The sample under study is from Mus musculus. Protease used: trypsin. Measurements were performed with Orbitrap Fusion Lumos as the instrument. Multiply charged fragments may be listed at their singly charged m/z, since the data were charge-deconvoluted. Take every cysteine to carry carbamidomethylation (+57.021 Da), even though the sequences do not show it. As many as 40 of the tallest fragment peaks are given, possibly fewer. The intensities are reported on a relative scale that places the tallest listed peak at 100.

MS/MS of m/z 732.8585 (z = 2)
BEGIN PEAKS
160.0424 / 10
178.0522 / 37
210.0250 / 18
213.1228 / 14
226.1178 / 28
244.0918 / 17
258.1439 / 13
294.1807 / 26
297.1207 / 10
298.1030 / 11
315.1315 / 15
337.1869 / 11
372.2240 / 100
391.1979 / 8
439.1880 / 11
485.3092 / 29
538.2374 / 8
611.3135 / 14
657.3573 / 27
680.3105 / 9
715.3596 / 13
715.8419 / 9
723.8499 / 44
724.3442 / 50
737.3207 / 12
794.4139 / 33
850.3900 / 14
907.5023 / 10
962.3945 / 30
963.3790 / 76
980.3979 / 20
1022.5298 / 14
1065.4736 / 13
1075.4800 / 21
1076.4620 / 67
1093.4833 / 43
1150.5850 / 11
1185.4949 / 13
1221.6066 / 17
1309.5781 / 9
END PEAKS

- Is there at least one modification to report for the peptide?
  Yes. Modification list: formylation on S5.

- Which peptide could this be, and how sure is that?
  QDAQS(+27.99)LHGDIPQK 90%

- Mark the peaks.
  y3 +PQK (372.2240) | y4 +I (485.3092) | y6 +GD (657.3573) | y7 +H (794.4139) | y8 +L (907.5023) | y9 +S(+27.99) (1022.5298) | y10 +Q (1150.5850) | y11 +A (1221.6066) | y11 2+ (611.3135) | b2 +QD (244.0918) | b3 +A (315.1315) | b9 (980.3979) | b10 +I (1093.4833) | y2-NH3 (258.1439) | b3-H2O (297.1207) | b3-NH3 (298.1030) | b9-H2O (962.3945) | b9-NH3 (963.3790) | b10-H2O (1075.4800) | b10-NH3 (1076.4620) | b10-H2O 2+ (538.2374) | parent-H2O 2+ (723.8499) | parent-NH3 2+ (724.3442) | internal PQ (226.1178)

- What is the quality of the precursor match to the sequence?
  Theoretical m/z = 732.8575, thus error = +1.3 ppm.

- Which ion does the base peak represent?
  mz=372.2240; ion=y3; description=the last 3 residues (PQK), charge 1+

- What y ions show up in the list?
  y3, y4, y6, y7, y8, y9, y10 and y11.